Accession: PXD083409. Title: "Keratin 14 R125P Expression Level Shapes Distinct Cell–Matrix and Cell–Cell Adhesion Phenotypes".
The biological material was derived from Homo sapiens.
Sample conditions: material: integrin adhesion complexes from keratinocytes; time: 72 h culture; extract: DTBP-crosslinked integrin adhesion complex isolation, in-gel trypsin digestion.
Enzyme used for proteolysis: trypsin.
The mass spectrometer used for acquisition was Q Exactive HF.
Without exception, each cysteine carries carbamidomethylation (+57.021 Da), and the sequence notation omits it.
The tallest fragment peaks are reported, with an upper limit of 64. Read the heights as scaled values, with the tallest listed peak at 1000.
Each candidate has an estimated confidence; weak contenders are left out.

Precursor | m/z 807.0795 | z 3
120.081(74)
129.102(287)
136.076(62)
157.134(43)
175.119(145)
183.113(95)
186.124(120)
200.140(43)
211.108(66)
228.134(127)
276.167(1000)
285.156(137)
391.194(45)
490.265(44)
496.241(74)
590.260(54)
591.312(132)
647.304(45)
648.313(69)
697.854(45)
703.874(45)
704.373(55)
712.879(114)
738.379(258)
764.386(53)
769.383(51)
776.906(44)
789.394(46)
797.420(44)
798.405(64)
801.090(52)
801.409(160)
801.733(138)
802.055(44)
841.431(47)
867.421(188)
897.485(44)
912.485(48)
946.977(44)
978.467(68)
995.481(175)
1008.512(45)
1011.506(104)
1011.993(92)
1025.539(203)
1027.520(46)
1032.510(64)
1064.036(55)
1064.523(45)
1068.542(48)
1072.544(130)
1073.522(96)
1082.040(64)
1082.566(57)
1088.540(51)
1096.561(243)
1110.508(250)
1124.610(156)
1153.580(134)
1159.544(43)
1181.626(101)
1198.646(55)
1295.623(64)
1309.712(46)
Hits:
1) LNGLENRVEVGKDQEFTVDTR | firm
PTMs: none
Molecular formula: C102H167N31O37
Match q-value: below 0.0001
Species: Homo sapiens
Measured neutral mass: 2418.217 Da
Ions assigned: y1 at 175.12; y2 at 276.17; y3 at 391.19; y4 at 490.27; y5 at 591.31; y6 at 738.38; y7 at 867.42; y8 at 995.48; y9 at 1110.51; y11 at 1295.62; y11²⁺ at 648.31; y12²⁺ at 697.85; y16²⁺ at 946.98; y17²⁺ at 1011.51; y19²⁺ at 1096.56; y20²⁺ at 1153.58; y20³⁺ at 769.38; b2 at 228.13; b3 at 285.16; b7 at 797.42; b9 at 1025.54; b10 at 1124.61; b11 at 1181.63; b12 at 1309.71; b13²⁺ at 712.88; b14²⁺ at 776.91; b15²⁺ at 841.43; b19²⁺ at 1072.54; b2-NH3 at 211.11; b9-NH3 at 1008.51; b13-H2O²⁺ at 703.87; b13-NH3²⁺ at 704.37; a2 at 200.14; parent-NH3³⁺ at 801.41; GK internal at 186.12; immonium F at 120.08